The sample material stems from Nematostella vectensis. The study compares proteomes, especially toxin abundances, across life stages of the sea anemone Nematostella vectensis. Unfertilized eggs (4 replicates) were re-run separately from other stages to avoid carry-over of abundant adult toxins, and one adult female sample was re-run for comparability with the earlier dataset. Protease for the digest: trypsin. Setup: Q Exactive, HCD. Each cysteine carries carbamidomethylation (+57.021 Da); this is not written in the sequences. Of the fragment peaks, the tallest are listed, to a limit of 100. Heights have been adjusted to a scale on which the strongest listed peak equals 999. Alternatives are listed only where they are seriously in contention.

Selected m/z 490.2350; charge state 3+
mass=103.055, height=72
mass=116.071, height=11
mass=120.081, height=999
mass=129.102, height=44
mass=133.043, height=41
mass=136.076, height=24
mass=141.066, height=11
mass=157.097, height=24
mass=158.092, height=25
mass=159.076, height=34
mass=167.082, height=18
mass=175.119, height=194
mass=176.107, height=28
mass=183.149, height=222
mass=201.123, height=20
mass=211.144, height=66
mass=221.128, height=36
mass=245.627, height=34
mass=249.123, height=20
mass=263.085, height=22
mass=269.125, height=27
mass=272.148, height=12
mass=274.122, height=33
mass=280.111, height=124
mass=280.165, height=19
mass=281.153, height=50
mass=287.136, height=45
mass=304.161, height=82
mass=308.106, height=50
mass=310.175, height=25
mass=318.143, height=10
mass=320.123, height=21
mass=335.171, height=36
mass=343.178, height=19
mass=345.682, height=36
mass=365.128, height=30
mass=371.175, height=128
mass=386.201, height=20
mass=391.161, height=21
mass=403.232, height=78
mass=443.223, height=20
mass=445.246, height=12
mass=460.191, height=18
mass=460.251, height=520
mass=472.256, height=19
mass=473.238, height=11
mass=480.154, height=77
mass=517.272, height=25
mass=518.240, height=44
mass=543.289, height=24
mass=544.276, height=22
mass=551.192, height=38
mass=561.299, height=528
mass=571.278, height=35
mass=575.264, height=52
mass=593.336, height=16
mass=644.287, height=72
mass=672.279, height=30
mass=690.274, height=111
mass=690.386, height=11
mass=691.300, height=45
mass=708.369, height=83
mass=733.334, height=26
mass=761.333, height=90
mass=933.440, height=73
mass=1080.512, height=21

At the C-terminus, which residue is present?
R (arginine).

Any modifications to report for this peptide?
No, nothing to report.

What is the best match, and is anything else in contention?
* PICFGDAFTGVER - 99%

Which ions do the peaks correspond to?
y1: 175.119
y2: 304.161
y3: 403.232
y4: 460.251
y5: 561.299
y5^2+: 281.153
y6: 708.369
b2: 211.144
b3: 371.175
b4: 518.240
b5: 575.264
b7: 761.333
y1-NH3: 158.092
y2-NH3: 287.136
y3-NH3: 386.201
y4-NH3: 443.223
y5-H2O: 543.289
y5-NH3: 544.276
y5-H2O^2+: 272.148
y6-H2O^2+: 345.682
y9-H2O: 933.440
y10-H2O: 1080.512
b6-H2O: 672.279
a2: 183.149
a3: 343.178
a7: 733.334
int(GV-CO): 129.102
int(TG-H2O): 141.066
int(GV): 157.097
int(TG): 159.076
int(FT-CO): 221.128
int(FT): 249.123
int(IC): 274.122
int(CF-CO): 280.111
int(CF): 308.106
int(FGD): 320.123
int(CFG): 365.128
int(FGDA): 391.161
int(CFGD): 480.154
F immonium: 120.081
C(cam) immonium: 133.043

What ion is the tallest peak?
That peak, m/z 120.081, is F immonium: the immonium ion of phenylalanine.

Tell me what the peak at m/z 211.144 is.
The ion b2 accounts for m/z 211.144: the first 2 residues (PI), charge 1+.

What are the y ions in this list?
y1, y2, y3, y4, y5 and y6.

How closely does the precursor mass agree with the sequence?
Since the calculated m/z is 490.2345, the error works out to +1.0 ppm.